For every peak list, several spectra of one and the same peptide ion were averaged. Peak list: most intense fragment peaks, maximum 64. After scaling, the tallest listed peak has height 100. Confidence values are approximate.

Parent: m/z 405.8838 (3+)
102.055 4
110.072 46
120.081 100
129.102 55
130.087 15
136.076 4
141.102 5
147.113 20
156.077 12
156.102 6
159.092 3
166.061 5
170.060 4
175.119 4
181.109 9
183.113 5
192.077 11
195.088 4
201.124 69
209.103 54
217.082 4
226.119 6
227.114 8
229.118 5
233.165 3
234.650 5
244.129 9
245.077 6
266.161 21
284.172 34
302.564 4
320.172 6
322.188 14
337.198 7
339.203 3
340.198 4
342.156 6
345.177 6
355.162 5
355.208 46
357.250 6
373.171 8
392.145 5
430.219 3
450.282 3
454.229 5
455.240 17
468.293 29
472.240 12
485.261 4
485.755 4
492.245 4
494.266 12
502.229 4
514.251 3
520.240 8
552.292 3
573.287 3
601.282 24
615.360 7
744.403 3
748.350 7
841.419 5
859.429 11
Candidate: DIKDEFLAHK - 99%
Modified residues: none; Formula: C55H86N14O17; Monoisotopic mass: 1214.6295 Da; Matched intensity: 83%; Bond coverage: 8 of 9; Residues whose order the peaks leave open: D1-I2
Peak annotations:
y1	147.11
y2	284.17
y3	355.21
y4	468.29
y4^2	234.65
y5	615.36
y6	744.40
y7	859.43
y7^2	430.22
y8^2	494.27
b2	229.12
b4	472.24
b5	601.28
b6	748.35
y1-H2O	129.10
y1-NH3	130.09
y2-H2O	266.16
y3-H2O	337.20
y4-H2O	450.28
y7-H2O	841.42
y8-H2O^2	485.26
y8-NH3^2	485.76
b3-H2O	339.20
b4-H2O	454.23
a2	201.12
a5	573.29
int(AH-CO)	181.11
int(AH)	209.10
int(DE-CO)	217.08
int(KD)	244.13
int(DE)	245.08
int(LAH)	322.19
int(KDE-H2O)	355.16
int(KDE)	373.17
int(DEF)	392.15
int(KDEF)	520.24
imm(E)	102.06
imm(H)	110.07
imm(F)	120.08

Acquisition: The material is from Escherichia coli. The spectra were recorded with HCD fragmentation.